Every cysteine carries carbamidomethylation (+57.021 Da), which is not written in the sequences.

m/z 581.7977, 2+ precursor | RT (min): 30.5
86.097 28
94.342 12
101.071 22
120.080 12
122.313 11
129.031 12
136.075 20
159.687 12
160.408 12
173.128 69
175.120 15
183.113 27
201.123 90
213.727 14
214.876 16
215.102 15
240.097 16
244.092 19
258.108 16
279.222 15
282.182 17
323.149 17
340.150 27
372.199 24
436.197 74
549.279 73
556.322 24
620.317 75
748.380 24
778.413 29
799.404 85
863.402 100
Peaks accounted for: [(175.12, "y1"), (436.20, "y4"), (549.28, "y5"), (620.32, "y6"), (748.38, "y7"), (863.40, "y8"), (201.12, "b2"), (372.20, "y4-CH4SO"), (556.32, "y6-CH4SO"), (799.40, "y8-CH4SO"), (183.11, "b2-H2O"), (282.18, "b3-H2O"), (173.13, "a2"), (215.10, "VD internal"), (244.09, "DQ internal"), (86.10, "imm(L/I)"), (101.07, "imm(Q)")]
Peptide call: VTVDQAIGGM(+15.99)R, probability 99%
Calculated mass: 1161.5812 Da | Explained intensity: 76% | Backbone bonds with an ion: 7 of 10 | Neutral mass: 1161.581 Da | Order not fixed by the main ion series: V1-T2, G8-M10

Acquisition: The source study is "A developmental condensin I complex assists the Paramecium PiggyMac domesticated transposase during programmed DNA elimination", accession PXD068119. The sample under study is from Paramecium tetraurelia. The study asks how the Paramecium PiggyMac (Pgm) domesticated transposase and its PgmL partners are targeted during programmed DNA elimination. Proximity labelling proteomes of Pgm and PgmL4a revealed condensin I subunits, and immunoprecipitations of a developmental condensin tested its physical links to the cleavage machinery. Proteins were digested with trypsin. Acquisition was done on timsTOF Pro 2.